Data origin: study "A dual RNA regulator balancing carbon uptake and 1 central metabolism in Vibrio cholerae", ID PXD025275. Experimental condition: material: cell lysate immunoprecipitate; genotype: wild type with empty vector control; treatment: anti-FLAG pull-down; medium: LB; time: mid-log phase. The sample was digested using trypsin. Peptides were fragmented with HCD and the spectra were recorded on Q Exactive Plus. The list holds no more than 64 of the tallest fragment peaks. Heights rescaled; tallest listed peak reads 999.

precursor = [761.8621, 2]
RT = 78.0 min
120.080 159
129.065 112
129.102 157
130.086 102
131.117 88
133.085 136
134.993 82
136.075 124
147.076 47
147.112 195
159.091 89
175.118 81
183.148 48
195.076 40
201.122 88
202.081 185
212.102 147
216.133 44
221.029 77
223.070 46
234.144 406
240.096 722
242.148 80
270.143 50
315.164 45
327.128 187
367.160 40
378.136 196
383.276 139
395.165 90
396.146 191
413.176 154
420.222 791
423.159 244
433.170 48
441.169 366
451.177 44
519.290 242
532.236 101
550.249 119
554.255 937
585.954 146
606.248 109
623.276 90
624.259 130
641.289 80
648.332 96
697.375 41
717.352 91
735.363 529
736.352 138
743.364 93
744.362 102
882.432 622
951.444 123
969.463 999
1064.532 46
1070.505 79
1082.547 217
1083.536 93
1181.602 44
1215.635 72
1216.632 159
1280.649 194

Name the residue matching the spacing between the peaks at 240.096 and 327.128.
The match is serine (S): gap 87.032, residue mass 87.032.

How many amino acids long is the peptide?
Number of residues: 13.

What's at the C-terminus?
K (lysine).

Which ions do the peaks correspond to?
ion	m/z
y1	147.112
y2	234.144
y3	420.222
y4	519.290
y5	648.332
y6	735.363
y7	882.432
y8	969.463
y9	1082.547
b2	240.096
b3	327.128
b4	441.169
b5	554.255
b6	641.289
y1-H2O	129.102
y1-NH3	130.086
y2-H2O	216.133
y6-H2O	717.352
y8-H2O	951.444
y9-H2O	1064.532
b2-NH3	223.070
b4-H2O	423.159
b6-H2O	623.276
b6-NH3	624.259
a2	212.102
a4	413.176
internal LS	201.122
internal SN	202.081
internal SNL	315.164
internal SFSE	451.177
immonium F	120.080
immonium W	159.091

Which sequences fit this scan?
{"(-17.03)-QQSNLSFSEVWSK": 0.99}

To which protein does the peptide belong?
RfbG protein (VC_0245, Q9KVA4), residues 237 to 249.

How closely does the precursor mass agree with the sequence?
The deviation from the calculated m/z of 761.8623 is -0.2 ppm.

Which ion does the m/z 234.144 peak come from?
At m/z 234.144: y2, corresponding to the last 2 residues (SK), charge 1+.

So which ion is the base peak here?
m/z 969.463, ion y8, the last 8 residues (SFSEVWSK), charge 1+.